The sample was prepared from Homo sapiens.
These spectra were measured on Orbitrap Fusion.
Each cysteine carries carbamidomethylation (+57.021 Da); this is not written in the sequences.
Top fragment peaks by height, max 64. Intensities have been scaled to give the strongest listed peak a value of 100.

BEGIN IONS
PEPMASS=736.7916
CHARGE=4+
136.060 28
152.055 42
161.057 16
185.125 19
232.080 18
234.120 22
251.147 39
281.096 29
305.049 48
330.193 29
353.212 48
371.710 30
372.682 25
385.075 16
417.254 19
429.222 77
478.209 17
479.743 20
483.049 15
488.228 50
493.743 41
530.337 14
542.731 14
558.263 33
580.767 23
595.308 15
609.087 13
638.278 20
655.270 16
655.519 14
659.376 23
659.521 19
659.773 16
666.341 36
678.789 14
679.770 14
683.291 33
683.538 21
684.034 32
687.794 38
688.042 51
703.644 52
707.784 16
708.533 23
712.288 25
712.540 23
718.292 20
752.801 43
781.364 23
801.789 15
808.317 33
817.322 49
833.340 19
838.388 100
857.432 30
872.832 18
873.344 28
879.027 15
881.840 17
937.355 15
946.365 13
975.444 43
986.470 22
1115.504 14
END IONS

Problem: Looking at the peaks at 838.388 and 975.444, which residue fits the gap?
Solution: The peaks are 137.056 apart, matching histidine (H) with residue mass 137.059.

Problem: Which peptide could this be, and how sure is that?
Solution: LHR[Label:13C(6)15N(4)]IET[Phospho]DEEES[Phospho]CDNAHGDANQPAR[Label:13C(6)15N(4)]
ID confidence: 99%

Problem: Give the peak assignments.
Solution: 185.13 = y1, 353.21 = y3, 595.31 = y5, 666.34 = y6, 781.36 = y7, 838.39 = y8, 975.44 = y9, 488.23 = y9++, 580.77 = y11++, 638.28 = y12++, 718.29 = y13++, 801.79 = y14++, 251.15 = b2, 417.25 = b3, 530.34 = b4, 659.38 = b5, 330.19 = b5++, 478.21 = b7++, 542.73 = b8++, 752.80 = y14-H3PO4++, 817.32 = y15-H3PO4++, 881.84 = y16-H3PO4++, 946.37 = y17-H3PO4++, 371.71 = b6-H3PO4++, 857.43 = b7-H3PO4, 429.22 = b7-H3PO4++, 986.47 = b8-H3PO4, 493.74 = b8-H3PO4++, 1115.50 = b9-H3PO4, 558.26 = b9-H3PO4++, 712.29 = prec-H3PO4++++, 712.54 = prec-H3PO4++++ iso1